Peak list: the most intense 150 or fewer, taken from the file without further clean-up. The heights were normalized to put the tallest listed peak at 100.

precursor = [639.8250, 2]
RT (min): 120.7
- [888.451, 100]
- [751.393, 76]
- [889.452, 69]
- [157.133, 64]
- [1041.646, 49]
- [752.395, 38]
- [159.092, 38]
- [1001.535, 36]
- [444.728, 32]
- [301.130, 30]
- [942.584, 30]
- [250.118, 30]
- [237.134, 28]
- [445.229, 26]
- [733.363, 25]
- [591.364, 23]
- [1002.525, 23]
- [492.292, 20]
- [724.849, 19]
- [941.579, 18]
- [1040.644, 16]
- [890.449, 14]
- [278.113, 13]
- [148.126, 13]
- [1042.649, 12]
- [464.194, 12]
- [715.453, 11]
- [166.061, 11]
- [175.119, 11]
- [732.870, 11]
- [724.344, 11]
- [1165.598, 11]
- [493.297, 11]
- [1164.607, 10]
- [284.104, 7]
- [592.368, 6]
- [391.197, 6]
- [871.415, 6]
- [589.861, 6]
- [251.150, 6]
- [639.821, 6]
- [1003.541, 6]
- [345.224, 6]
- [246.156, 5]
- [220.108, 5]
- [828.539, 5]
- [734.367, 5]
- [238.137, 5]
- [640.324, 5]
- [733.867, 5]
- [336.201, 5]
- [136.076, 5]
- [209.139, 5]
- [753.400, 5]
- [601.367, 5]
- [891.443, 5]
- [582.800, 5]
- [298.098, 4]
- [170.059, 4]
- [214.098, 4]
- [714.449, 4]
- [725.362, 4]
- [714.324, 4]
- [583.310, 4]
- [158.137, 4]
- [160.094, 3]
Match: NYIHC(cam)VFGIR (confidence 99%)
Error: +1.2 ppm
Source protein: Sestrin-2 (SESN2, P58004)
Residues: 395-404
Protein's organism: Homo sapiens
Precursor neutral mass: 1277.635 Da
Cleavage: one end was not made by the enzyme
Order not fixed by the main ion series: G8-I9
Explained peaks: 888.451 (y7+) | 751.393 (y6+) | 889.452 (y7+ isotope) | 752.395 (y6+ isotope) | 1001.535 (y8+) | 444.728 (y7++) | 250.118 (a2+) | 445.229 (y7++ isotope) | 591.364 (y5+) | 492.292 (y4+) | 890.449 (y7+ 2nd isotope) | 278.113 (b2+) | 464.194 (internal C(cam)VFG) | 175.119 (y1+) | 493.297 (y4+ isotope) | 1164.607 (y9+) | 592.368 (y5+ isotope) | 391.197 (b3+) | 871.415 (y7-NH3+) | 251.150 (internal IH) | 639.821 (p++) | 345.224 (y3+) | 640.324 (p++ isotope) | 136.076 (immonium Y) | 753.400 (y6+ 2nd isotope) | 582.800 (y9++) | 298.098 (internal HC(cam))

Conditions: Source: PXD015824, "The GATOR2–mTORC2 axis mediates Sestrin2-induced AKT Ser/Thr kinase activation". Sample organism: Homo sapiens. HepG2 lysates (CHAPS buffer) Flag-bead pull-down, on-bead reduction, alkylation, trypsin digestion, C18 desalting; nano-LC on 50 cm PepMap C18, 180 min gradient; Orbitrap Fusion, data-dependent CID MS/MS, top speed. Recorded for this sample: strain: HepG2; material: cell lysate; extract: anti-Flag pull-down; time: 24 h after adenovirus. Proteins were cut into peptides with trypsin. Spectra were recorded on Orbitrap Fusion using HCD fragmentation.